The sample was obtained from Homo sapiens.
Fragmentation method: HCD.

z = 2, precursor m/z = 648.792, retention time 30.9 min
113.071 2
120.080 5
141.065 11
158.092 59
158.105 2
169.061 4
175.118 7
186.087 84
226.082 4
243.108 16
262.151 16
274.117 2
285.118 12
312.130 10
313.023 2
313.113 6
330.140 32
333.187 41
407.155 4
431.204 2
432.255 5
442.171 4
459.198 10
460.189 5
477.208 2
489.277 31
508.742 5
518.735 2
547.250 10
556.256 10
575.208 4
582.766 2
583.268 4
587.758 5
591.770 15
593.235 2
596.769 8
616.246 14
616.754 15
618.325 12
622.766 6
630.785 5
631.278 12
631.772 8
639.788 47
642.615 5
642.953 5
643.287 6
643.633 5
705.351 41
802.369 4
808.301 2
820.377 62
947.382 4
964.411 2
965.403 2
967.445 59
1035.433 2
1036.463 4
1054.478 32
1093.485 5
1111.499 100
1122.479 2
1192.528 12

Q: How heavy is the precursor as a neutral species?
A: That works out to 1295.569 Da: (m/z − 1.00728) × 2.

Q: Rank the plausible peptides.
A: NAGSFDSEGVASR [99%]

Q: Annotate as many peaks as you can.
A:
- y(11), 1111.499
- b(2), 186.087
- y(8), 820.377
- a(2), 158.092
- y(9), 967.445
- precursor-H2O^2+, 639.788
- y(7), 705.351
- y(3), 333.187
- b(4), 330.140
- y(10), 1054.478
- y(5), 489.277
- y(2), 262.151
- b(3), 243.108
- y(12)^2+, 591.770
- y(6), 618.325
- b(5)-H2O, 459.198
- y(11)^2+, 556.256
- b(4)-H2O, 312.130
- y(11)-H2O^2+, 547.250
- y(1), 175.118
- b(4)-NH3, 313.113
- Imm-F, 120.080
- y(11)-H2O, 1093.485
- y(4), 432.255
- y(8)-H2O, 802.369
- b(3)-NH3, 226.082
- b(6)-NH3, 575.208
- internal GSFD, 407.155
- y(10)-H2O, 1036.463
- b(2)-NH3, 169.061
- y(12)-H2O^2+, 582.766
- b(5), 477.208
- b(11), 1035.433
- y(10)-H2O^2+, 518.735

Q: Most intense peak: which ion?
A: That peak, m/z 1111.499, is y(11): the last 11 residues (GSFDSEGVASR), charge 1+.

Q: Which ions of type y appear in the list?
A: y1, y2, y3, y4, y5, y6, y7, y8, y9, y10, y11 and y12.

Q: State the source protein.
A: Protein cordon-bleu (COBL, O75128), residues 563 to 575.

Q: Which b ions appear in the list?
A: b2, b3, b4, b5 and b11.